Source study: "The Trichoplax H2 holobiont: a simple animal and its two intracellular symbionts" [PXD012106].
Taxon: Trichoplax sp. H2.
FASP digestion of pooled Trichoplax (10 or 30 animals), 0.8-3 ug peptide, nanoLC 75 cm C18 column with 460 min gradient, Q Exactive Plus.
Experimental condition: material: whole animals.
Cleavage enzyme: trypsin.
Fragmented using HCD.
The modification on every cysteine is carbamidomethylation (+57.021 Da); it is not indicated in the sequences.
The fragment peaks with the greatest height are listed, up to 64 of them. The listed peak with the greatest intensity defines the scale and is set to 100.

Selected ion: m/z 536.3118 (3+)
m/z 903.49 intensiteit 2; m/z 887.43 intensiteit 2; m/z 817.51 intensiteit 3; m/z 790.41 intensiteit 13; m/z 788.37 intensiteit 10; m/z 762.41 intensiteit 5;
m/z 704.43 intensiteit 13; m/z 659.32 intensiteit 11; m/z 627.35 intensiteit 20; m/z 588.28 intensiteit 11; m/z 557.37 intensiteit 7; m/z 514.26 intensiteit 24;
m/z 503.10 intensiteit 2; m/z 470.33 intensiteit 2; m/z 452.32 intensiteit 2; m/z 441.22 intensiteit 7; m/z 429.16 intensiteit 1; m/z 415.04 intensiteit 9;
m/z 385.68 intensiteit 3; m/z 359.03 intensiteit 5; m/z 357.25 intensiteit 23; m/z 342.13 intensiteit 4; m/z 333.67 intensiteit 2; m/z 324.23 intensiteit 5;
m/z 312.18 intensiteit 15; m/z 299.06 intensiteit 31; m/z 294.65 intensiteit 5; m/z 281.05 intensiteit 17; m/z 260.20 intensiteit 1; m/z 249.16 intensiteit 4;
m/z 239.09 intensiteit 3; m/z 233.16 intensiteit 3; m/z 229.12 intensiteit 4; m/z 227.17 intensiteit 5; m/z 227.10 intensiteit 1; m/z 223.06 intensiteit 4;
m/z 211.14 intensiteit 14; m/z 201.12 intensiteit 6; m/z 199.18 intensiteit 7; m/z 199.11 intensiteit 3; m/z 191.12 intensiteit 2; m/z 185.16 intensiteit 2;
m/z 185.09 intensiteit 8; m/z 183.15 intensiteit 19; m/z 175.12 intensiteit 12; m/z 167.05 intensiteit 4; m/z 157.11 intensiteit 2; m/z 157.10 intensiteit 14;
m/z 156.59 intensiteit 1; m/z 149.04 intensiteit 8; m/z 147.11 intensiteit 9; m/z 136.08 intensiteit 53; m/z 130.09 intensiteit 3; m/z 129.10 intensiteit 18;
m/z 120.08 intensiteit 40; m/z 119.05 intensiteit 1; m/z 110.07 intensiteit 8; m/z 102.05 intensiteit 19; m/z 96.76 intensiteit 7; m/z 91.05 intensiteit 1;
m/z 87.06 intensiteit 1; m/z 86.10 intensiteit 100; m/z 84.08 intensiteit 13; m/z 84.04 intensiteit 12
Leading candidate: RLEDIYLFSLPIK, probability 99%
Molecular formula: C77H123N17O20; Calculated mass: 1605.9130 Da; Bonds covered: 9 of 12; Order not fixed by the main ion series: R1-D4
Peak labels: 84.04 = immonium E-H2O, 84.08 = immonium K-NH3, 86.10 = immonium L/I, 102.05 = immonium E, 120.08 = immonium F, 129.10 = y1-H2O, 130.09 = y1-NH3, 136.08 = immonium Y, 147.11 = y1, 183.15 = int(LP-CO), 191.12 = b3-H2O 2+, 201.12 = int(SL), 211.14 = int(LP), 229.12 = int(DI), 260.20 = y2, 324.23 = int(LPI), 357.25 = y3, 452.32 = y4-H2O, 470.33 = y4, 514.26 = b4, 557.37 = y5, 627.35 = b5, 704.43 = y6, 762.41 = a6, 790.41 = b6, 817.51 = y7, 903.49 = b7
Probable second peptide in the scan: SPEDLM(ox)KPILLVEAFEHR (4+), giving 175.12 = y1, 185.09 = b2, 312.18 = y2, 429.16 = b4, 441.22 = y3, 588.28 = y4, 659.32 = y5, 788.37 = y6, 887.43 = y7